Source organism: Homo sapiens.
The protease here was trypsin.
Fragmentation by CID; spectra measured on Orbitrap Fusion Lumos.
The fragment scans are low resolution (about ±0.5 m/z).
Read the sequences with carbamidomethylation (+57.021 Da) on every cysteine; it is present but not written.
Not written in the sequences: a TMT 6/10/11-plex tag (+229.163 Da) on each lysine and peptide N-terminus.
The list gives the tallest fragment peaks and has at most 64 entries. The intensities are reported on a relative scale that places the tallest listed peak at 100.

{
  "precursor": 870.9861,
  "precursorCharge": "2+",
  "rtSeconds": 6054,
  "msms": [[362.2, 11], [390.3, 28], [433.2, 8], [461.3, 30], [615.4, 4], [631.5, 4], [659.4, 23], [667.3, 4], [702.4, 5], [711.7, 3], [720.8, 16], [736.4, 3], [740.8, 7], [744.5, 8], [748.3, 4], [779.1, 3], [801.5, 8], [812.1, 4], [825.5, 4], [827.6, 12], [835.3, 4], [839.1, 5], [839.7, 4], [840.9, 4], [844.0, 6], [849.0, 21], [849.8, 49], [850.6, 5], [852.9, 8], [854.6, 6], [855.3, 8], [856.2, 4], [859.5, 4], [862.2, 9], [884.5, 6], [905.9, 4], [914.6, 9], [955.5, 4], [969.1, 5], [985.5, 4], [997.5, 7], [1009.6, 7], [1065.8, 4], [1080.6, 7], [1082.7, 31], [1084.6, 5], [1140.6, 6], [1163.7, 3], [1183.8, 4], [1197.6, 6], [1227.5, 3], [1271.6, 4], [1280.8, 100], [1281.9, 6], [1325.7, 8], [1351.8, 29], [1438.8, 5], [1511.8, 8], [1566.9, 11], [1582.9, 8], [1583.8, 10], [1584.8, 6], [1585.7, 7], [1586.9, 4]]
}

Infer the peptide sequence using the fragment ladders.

Precursor m/z = 870.9861, charge = 2+, neutral mass = 1739.958 Da.

For the y series, read from the C-terminus and start from water plus a proton (19.018):
y(n) 744.5: +725.5 = an open gap
y(n) 914.6: +170.1 = a gap that fits A + V, or G + L/I (order open)
y(n) 1082.7: +168.1 = a gap that fits A + P (order open)
y(n) 1183.8: +101.1 = T
y(n) 1280.8: +97.0 = P
y(n) 1351.8: +71.0 = A
MH+ - last y ion: 389.2 = C(+57.02) with the terminal +229.16

b ladder as read from the N-terminus, with a proton (1.007) as the base:
b1 390.3: +389.3 = C(+57.02) with the terminal +229.16
b2 461.3: +71.0 = A
b4 659.4: +198.1 = a gap that fits P + T, or V + V (order open)
b6 827.6: +168.2 = a gap that fits A + P (order open)
b7 884.5: +56.9 = G
b8 997.5: +113.0 = L/I
b9 1084.6: +87.1 = S
b10 1197.6: +113.0 = L/I
b11 1325.7: +128.1 = Q
b12 1438.8: +113.1 = L/I
b13 1566.9: +128.1 = Q
What remains between the final b ion and the whole peptide (MH+, less water)? 156.1 = R

Reading, N- to C-terminus: CAPT(168.2 Da)GLSLQLQR (unresolved stretches are given as masses). Leu and Ile weigh the same, so both are written L.

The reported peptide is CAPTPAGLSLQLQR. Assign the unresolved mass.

168.2: PA, 168.090 by calculation
Peptide mass: 1739.956 Da (calculated).

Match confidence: near certain
Peak assignments:
744.5 y6
914.6 y8
1082.7 y10
1183.8 y11
1280.8 y12
1351.8 y13
390.3 b1
461.3 b2
659.4 b4
827.6 b6
884.5 b7
997.5 b8
1084.6 b9
1197.6 b10
1325.7 b11
1438.8 b12
1566.9 b13
362.2 a1
433.2 a2
631.5 a4
862.2 p-H2O 2+
1281.9 y12 13C